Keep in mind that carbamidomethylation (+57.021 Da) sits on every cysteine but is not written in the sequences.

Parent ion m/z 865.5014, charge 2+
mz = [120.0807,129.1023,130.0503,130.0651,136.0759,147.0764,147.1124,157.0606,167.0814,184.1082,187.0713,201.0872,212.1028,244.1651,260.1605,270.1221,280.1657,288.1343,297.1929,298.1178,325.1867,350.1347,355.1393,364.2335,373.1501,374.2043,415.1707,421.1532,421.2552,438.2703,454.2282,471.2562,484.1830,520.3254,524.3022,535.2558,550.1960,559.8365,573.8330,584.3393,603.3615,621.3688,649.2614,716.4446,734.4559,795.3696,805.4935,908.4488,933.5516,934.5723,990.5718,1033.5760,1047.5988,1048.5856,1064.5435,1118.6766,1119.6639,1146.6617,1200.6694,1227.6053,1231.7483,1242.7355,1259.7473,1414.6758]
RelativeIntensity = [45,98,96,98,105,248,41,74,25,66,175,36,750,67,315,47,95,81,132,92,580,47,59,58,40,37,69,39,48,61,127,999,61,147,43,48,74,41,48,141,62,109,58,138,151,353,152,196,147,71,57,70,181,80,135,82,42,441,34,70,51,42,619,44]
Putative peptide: LLHGVTIAQGGVLPNIQ, very strong, 99%
Modifications: none | Elemental formula: C78H132N22O22 | Calculated mass: 1728.9887 Da | Mass error: -0.2 ppm | Share of listed intensity explained: 66% | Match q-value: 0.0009 | Neutral mass: 1728.988 Da | Specificity: one end was not made by the enzyme | Order taken from the database: L1-H3
Assignments:
147.0764  y1
260.1605  y2
374.2043  y3
471.2562  y4
584.3393  y5
364.2335  b3
421.2552  b4
520.3254  b5
621.3688  b6
734.4559  b7
805.4935  b8
933.5516  b9
990.5718  b10
1047.5988  b11
524.3022  b11++
1146.6617  b12
573.8330  b12++
1259.7473  b13
130.0503  y1-NH3
454.2282  y4-NH3
603.3615  b6-H2O
716.4446  b7-H2O
1231.7483  a13
184.1082  internal PN-CO
212.1028  internal PN
325.1867  internal LPN
438.2703  internal LPNI

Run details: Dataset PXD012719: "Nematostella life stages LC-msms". The material is from Nematostella vectensis. The protein sample was treated with trypsin for digestion. Acquisition details: instrument Q Exactive, fragmentation HCD.